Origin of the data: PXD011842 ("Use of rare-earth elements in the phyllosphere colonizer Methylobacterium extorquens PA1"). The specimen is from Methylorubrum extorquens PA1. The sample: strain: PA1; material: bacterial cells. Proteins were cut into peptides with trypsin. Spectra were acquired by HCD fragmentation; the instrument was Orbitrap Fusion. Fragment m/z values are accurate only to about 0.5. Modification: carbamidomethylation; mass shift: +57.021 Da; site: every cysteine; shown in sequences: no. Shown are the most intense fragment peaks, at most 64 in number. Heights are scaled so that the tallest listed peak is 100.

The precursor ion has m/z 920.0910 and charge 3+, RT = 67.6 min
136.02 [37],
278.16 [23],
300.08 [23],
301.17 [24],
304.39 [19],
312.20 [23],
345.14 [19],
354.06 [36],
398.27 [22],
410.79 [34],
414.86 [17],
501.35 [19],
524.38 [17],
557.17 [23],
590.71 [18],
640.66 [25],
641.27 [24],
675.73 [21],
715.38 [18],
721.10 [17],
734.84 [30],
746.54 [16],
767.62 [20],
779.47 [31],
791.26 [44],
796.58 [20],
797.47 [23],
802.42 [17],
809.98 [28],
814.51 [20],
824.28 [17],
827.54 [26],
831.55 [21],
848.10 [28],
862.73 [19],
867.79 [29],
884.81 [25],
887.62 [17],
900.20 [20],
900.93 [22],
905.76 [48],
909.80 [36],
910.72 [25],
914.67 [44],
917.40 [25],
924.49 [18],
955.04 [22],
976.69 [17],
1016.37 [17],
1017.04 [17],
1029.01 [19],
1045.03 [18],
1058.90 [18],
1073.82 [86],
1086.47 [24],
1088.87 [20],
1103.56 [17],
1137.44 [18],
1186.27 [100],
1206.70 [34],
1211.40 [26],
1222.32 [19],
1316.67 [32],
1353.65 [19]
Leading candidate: (carb)-GADTPQGGLSGNHGADTPFDLGDGFRR
Confidence: very low, 30%
Also possible: none found
Fragment ions: y23++ (1186.27) | y21++ (1073.82) | y23+++ (791.26) | y6++ (354.06) | y7++ (410.79) | y8-H2O (917.40) | y22++ (1137.44) | y20++ (1045.03) | y19++ (1016.37) | b23-H2O++ (1103.56) | y7-H2O (802.42)